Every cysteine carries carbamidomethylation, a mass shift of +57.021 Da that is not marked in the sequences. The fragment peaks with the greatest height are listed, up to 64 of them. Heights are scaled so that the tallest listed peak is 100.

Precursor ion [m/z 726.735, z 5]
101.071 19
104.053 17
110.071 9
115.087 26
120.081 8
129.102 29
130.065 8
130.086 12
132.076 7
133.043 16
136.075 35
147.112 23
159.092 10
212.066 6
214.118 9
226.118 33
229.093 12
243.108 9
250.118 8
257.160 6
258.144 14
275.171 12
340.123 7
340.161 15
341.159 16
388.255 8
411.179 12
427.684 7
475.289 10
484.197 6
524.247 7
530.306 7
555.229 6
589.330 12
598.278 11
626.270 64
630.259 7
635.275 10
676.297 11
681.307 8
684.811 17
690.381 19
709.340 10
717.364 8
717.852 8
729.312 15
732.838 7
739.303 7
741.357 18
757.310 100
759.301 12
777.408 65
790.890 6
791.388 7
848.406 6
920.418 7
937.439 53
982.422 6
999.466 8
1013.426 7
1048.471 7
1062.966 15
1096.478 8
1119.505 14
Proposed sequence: CIHSGAMPQNYQDSLGHEVIVNNQCSTNSLQK
Estimated probability: 99%
Modified residues: only the fixed ones; Calculated monoisotopic mass: 3628.6457 Da; Protein's organism: Homo sapiens; Order not fixed by the main ion series: C1-H3, S4-G5, N10-E18, V21-Q24
Fragment matches: 757.31 (b7) | 777.41 (y7) | 626.27 (b6) | 937.44 (y8) | 136.08 (imm Y) | 226.12 (internal PQ) | 129.10 (y1-H2O) | 147.11 (y1) | 690.38 (y6) | 101.07 (imm Q) | 104.05 (imm M) | 133.04 (a1) | 1062.97 (b19^2) | 340.16 (internal PQN) | 729.31 (a7) | 258.14 (y2-NH3) | 1119.51 (b20^2) | 275.17 (y2) | 411.18 (b3) | 229.09 (internal NN) | 130.09 (y1-NH3) | 589.33 (y5) | 598.28 (a6) | 475.29 (y4) | 214.12 (internal VN) | 110.07 (imm H) | 243.11 (internal QN) | 388.26 (y3) | 1013.43 (b18^2) | 524.25 (y9-H2O^2) | 1048.47 (y9-NH3) | 739.30 (b7-H2O) | 920.42 (y8-NH3) | 427.68 (b8^2) | 257.16 (y2-H2O) | 982.42 (b9) | 555.23 (b5)

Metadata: Sample source (organism): Homo sapiens. Recorded for this sample: material: ejaculated spermatozoa. Peptides were generated by digestion with trypsin. Precursor fragmentation: HCD.